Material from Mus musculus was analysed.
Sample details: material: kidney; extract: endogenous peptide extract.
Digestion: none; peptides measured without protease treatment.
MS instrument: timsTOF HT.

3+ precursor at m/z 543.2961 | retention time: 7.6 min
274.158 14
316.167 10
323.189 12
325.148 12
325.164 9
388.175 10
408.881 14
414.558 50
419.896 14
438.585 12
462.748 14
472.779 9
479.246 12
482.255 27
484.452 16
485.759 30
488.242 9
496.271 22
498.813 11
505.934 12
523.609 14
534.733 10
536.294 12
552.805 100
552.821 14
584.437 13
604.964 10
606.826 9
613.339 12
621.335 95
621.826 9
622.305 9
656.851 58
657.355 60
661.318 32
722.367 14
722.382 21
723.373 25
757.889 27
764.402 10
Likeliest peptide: LAMAHGSPGRGHAIPR, 0.90
Modified residues: none
Formula: C69H114N26O18S
Calculated monoisotopic mass: 1626.8525 Da
Share of listed intensity explained: 43%
Backbone bonds with an ion: 6 of 15
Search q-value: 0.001
Source protein: Retinol dehydrogenase 13 (Rdh13, Q8CEE7)
Protein positions: 319-334
Organism: Mus musculus
Neutral mass: 1626.866 Da
Order not shown by the fragments: G6-A13, I14-R16
Labelled peaks:
  552.81 y11(2+)
  621.34 y12(2+)
  656.85 y13(2+)
  722.37 y14(2+)
  757.89 y15(2+)
  316.17 b3
  622.31 b13(2+)
  657.36 y13(2+) 13C